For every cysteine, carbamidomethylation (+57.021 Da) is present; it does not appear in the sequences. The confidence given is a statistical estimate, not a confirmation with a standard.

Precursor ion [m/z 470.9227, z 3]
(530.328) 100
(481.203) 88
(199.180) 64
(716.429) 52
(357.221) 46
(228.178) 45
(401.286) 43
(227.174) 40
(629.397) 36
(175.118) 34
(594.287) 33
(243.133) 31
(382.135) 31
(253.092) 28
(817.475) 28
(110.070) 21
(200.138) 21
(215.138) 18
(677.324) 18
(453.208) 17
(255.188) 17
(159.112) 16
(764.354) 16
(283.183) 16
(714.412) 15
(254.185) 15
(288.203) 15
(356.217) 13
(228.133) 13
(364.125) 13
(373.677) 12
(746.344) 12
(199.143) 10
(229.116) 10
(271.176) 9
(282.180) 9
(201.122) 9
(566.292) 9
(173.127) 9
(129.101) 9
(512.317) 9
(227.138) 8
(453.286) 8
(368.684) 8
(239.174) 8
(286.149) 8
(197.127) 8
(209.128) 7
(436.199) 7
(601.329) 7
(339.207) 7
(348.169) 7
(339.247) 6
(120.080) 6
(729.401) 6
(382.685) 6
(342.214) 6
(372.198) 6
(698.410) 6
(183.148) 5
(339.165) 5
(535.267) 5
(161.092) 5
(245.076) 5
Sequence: HDEVLTSVELIR (confident)
PTMs: none
Molecular formula: C61H103N17O21
Precursor mass error: -3.7 ppm
Share of listed intensity explained: 68%
Backbone bonds with an ion: 10 of 11
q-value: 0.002
Stretches of unproven order: H1-D2
Peak annotations:
(530.328) 100 = y4
(481.203) 88 = b4
(199.180) 64 = internal LI-CO
(716.429) 52 = y6
(357.221) 46 = ?
(228.178) 45 = ?
(401.286) 43 = y3
(227.174) 40 = internal LI
(629.397) 36 = y5
(175.118) 34 = y1
(594.287) 33 = b5
(243.133) 31 = internal EL
(382.135) 31 = b3
(253.092) 28 = b2
(817.475) 28 = y7
(110.070) 21 = imm. H
(200.138) 21 = ?
(215.138) 18 = internal LT
(677.324) 18 = b6-H2O
(453.208) 17 = a4
(255.188) 17 = ?
(159.112) 16 = ?
(764.354) 16 = b7-H2O
(283.183) 16 = ?
(714.412) 15 = ?
(254.185) 15 = ?
(288.203) 15 = y2
(356.217) 13 = internal ELI
(228.133) 13 = ?
(364.125) 13 = b3-H2O
(373.677) 12 = ?
(746.344) 12 = ?
(199.143) 10 = ?
(229.116) 10 = internal EV
(271.176) 9 = y2-NH3
(282.180) 9 = ?
(201.122) 9 = internal EV-CO
(566.292) 9 = a5
(173.127) 9 = ?
(129.101) 9 = ?
(512.317) 9 = y4-H2O
(227.138) 8 = ?
(453.286) 8 = ?
(368.684) 8 = ?
(239.174) 8 = ?
(286.149) 8 = ?
(197.127) 8 = internal LT-H2O
(209.128) 7 = ?
(436.199) 7 = ?
(601.329) 7 = ?
(339.207) 7 = ?
(348.169) 7 = b6 2+
(339.247) 6 = ?
(120.080) 6 = ?
(729.401) 6 = ?
(382.685) 6 = b7-H2O 2+
(342.214) 6 = ?
(372.198) 6 = ?
(698.410) 6 = ?
(183.148) 5 = ?
(339.165) 5 = b6-H2O 2+
(535.267) 5 = ?
(161.092) 5 = ?
(245.076) 5 = internal DE

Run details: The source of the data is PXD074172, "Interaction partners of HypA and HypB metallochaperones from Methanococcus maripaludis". The sample comes from Methanococcus maripaludis. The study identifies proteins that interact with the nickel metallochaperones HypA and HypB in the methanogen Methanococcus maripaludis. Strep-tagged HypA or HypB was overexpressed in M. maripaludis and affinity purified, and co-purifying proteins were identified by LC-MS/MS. Sample details: material: Strep-Tactin affinity-purified protein complexes. Proteins were subjected to digestion with trypsin. The measurements were made on Orbitrap Fusion Lumos.